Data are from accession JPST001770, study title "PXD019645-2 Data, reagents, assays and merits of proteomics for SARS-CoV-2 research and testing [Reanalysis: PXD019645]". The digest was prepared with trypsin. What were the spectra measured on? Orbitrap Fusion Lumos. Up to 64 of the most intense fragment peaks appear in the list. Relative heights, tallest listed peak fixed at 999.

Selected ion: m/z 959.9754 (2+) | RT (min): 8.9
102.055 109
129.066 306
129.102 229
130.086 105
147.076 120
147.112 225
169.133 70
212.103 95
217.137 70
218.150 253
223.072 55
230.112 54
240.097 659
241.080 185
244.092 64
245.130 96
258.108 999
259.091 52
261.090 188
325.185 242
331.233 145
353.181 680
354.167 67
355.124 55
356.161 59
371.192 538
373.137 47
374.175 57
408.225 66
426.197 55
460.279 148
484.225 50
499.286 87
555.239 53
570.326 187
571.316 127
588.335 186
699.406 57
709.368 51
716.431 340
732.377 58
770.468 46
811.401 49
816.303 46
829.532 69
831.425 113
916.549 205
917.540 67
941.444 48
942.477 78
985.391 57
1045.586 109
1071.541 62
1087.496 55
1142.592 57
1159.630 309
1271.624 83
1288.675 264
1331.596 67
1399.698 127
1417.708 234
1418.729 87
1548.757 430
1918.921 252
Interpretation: EQLMEENESLKQELAK [99%]
Mods: none | Elemental formula: C80H135N21O31S | Calculated monoisotopic mass: 1917.9354 Da | Precursor mass error: +0.5 ppm | Cleavages seen: 13 of 15 | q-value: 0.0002 | Observed mass: 1917.936 Da | Order taken from the database: E1-Q2, S9-L10
What each peak is:
a1: 102.055
y1-H2O: 129.102
y1-NH3: 130.086
y1: 147.112
int. LM-CO: 217.137
y2: 218.150
a2: 230.112
b2-H2O: 240.097
b2-NH3: 241.080
int. EN: 244.092
int. LM: 245.130
b2: 258.108
int. EE: 259.091
int. ME: 261.090
y3: 331.233
b3-H2O: 353.181
b3-NH3: 354.167
int. EEN-H2O: 355.124
int. LME-H2O: 356.161
b3: 371.192
int. EEN: 373.137
int. LME: 374.175
y4: 460.279
b4-H2O: 484.225
int. LKQE: 499.286
y5-H2O: 570.326
y5-NH3: 571.316
y5: 588.335
y6-NH3: 699.406
y12^2: 709.368
y6: 716.431
y14^2: 831.425
y8: 916.549
b8-H2O: 985.391
y9: 1045.586
y10-NH3: 1142.592
y10: 1159.630
y11: 1288.675
y12-H2O: 1399.698
y12: 1417.708
y13: 1548.757